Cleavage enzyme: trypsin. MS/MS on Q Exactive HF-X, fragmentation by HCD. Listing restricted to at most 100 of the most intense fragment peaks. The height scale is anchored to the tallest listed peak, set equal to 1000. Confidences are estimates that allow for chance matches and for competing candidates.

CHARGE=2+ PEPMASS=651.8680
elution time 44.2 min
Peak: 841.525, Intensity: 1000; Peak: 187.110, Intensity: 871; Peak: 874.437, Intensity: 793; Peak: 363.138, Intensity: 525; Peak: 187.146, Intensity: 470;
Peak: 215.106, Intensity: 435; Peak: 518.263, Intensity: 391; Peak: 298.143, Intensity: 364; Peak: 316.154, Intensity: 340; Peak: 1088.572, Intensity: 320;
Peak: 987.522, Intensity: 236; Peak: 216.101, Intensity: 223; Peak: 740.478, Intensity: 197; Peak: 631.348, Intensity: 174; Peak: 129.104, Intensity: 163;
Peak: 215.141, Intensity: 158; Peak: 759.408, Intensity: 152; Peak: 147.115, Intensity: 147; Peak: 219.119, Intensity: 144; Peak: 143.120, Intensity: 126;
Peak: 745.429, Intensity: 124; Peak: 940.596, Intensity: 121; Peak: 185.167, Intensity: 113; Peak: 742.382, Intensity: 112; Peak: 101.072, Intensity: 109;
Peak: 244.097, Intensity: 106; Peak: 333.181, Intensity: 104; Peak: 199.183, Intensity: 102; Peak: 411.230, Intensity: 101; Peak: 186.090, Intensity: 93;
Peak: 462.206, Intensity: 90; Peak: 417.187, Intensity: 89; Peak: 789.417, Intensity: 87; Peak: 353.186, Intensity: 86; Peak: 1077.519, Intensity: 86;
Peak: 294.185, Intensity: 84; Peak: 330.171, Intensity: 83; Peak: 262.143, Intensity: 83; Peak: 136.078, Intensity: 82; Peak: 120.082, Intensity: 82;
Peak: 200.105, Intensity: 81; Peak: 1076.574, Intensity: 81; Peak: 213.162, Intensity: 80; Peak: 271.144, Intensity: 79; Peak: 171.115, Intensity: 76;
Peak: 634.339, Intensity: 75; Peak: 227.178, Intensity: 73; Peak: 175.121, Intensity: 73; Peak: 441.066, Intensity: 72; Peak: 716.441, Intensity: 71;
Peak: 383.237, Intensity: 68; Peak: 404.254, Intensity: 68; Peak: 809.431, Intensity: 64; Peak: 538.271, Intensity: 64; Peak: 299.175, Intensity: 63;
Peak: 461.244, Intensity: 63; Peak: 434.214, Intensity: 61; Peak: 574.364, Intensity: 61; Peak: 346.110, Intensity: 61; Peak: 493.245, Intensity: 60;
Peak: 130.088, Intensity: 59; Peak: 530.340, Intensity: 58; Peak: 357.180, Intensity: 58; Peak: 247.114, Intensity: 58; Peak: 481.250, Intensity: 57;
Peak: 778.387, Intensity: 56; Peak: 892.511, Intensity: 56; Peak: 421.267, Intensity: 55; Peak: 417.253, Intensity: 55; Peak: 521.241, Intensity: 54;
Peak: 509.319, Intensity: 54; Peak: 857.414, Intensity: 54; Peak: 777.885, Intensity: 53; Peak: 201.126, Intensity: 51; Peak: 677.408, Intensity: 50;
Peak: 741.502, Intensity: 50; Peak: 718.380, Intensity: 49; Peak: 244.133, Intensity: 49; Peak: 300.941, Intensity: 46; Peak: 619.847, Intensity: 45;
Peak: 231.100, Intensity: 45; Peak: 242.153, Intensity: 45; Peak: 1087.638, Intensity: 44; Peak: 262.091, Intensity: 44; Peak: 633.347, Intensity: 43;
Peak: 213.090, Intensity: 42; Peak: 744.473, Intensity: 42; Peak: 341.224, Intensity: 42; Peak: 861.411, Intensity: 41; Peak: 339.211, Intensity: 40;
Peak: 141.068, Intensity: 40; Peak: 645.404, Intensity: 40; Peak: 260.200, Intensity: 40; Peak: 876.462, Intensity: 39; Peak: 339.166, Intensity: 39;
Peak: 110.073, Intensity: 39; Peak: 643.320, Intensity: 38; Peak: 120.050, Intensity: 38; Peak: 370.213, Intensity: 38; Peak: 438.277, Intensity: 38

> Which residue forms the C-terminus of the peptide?
It is lysine (K).

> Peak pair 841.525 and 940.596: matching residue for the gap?
Measured gap 99.071 versus residue mass 99.068: a match to valine (V).

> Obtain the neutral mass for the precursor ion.
Taking the proton mass 1.00728 off the m/z and then multiplying by 2 gives 1301.721 Da.

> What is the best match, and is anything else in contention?
TNM[Oxidation]VPGLAVASVK, 0.99

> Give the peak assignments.
y1 (147.115); y4 (404.254); y6 (574.364); y8 (744.473); y9 (841.525); y9 2+ (421.267); y10 (940.596); y11 (1087.638); b2 (216.101); b3 (363.138); b4 (462.206); y1-H2O (129.104); y1-NH3 (130.088); b3-NH3 (346.110); a4 (434.214); internal-GLA (242.153); internal-GLAV (341.224); internal-PGLAV (438.277)